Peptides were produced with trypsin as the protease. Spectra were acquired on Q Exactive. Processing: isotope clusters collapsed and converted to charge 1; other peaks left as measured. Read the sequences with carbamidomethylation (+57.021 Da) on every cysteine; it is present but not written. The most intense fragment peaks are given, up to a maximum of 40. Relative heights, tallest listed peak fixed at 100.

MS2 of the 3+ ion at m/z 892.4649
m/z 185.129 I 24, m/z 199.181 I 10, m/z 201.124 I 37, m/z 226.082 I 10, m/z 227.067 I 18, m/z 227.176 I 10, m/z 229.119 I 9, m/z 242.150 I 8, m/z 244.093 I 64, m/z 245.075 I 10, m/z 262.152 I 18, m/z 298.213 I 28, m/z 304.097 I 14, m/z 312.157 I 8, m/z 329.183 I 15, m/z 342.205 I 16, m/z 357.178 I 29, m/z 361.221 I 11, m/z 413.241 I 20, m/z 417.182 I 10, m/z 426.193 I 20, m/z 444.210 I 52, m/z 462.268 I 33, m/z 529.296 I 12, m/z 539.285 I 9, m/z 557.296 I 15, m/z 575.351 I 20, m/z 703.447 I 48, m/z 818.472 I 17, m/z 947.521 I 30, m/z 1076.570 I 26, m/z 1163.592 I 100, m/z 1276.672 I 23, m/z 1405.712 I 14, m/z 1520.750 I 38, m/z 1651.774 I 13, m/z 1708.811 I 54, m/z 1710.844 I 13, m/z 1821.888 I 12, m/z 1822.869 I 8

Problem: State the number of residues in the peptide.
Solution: It has 24 residues.

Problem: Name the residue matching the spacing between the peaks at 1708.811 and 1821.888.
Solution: The separation is 113.077, consistent with leucine or isoleucine (L/I) at residue mass 113.084.

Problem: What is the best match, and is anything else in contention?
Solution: SLQDIIAILGMDELSEEDKLTVSR
Confidence: 0.99

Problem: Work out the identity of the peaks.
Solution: 185.13 -> IA internal, 199.18 -> II-CO internal, 201.12 -> b2, 227.18 -> II internal, 229.12 -> DI internal, 242.15 -> LQ internal, 244.09 -> QD internal, 262.15 -> y2, 298.21 -> IIA internal, 304.10 -> GMD internal, 312.16 -> b3-NH3, 329.18 -> b3, 342.21 -> DII internal, 357.18 -> LQD internal, 361.22 -> y3, 413.24 -> DIIA internal, 417.18 -> LGMD internal, 426.19 -> b4-H2O, 444.21 -> b4, 462.27 -> y4, 529.30 -> a5, 539.29 -> b5-H2O, 557.30 -> b5, 575.35 -> y5, 703.45 -> y6, 818.47 -> y7, 947.52 -> y8, 1076.57 -> y9, 1163.59 -> y10, 1276.67 -> y11, 1405.71 -> y12, 1520.75 -> y13, 1651.77 -> y14, 1708.81 -> y15, 1710.84 -> b16-H2O, 1821.89 -> y16

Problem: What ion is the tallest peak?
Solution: m/z 1163.592 is y10: the last 10 residues (SEEDKLTVSR), charge 1+.

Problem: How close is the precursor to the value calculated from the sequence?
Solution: Calculated m/z 892.4651 implies an error of -0.2 ppm.

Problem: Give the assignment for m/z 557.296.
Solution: The peak at m/z 557.296 comes from b5, that is, the first 5 residues (SLQDI), charge 1+.

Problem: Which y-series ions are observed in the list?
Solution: y2, y3, y4, y5, y6, y7, y8, y9, y10, y11, y12, y13, y14, y15 and y16.